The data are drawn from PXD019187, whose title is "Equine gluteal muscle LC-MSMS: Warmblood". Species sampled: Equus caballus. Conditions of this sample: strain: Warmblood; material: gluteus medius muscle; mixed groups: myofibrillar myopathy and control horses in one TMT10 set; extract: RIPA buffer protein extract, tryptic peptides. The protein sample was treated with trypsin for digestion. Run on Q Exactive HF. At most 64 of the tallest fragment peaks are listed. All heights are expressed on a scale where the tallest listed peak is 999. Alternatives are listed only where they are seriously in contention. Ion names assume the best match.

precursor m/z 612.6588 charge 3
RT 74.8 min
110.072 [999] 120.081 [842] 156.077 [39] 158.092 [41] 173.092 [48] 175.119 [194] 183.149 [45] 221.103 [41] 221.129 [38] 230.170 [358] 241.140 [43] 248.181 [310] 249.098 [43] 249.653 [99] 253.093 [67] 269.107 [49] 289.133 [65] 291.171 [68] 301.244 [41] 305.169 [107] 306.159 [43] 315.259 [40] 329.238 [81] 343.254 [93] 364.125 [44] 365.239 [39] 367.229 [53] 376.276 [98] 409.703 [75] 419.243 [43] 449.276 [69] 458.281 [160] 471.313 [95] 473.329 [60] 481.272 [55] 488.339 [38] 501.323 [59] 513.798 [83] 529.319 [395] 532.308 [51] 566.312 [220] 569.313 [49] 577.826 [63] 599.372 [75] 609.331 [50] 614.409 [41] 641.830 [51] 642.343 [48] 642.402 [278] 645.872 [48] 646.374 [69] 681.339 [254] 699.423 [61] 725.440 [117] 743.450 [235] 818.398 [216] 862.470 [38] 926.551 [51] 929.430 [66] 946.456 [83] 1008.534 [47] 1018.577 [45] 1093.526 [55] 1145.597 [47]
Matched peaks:
175.12,y1
306.16,y2
419.24,y3
566.31,y4
681.34,y5
818.40,y6
409.70,y6^2
946.46,y7
1093.53,y8
329.24,b1
458.28,b2
529.32,b3
642.40,b4
743.45,b5
1018.58,b7
158.09,y1-NH3
289.13,y2-NH3
929.43,y7-NH3
725.44,b5-H2O
569.31,b8-H2O^2
301.24,a1
501.32,a3
614.41,a4
253.09,internal HD
110.07,imm H
120.08,imm F
230.17,cleaved tag
Best candidate: [TMT6plex]-VEALTFQHDFLMR (very high)
Formula: C81[13C]4H131N20[15N]O22S; Monoisotopic mass: 1834.9603 Da; Error: -3.1 ppm; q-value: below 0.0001; Protein: Angiotensinogen (AGT, F6W4R2); Residues: 372-384; Measured neutral mass: 1834.955 Da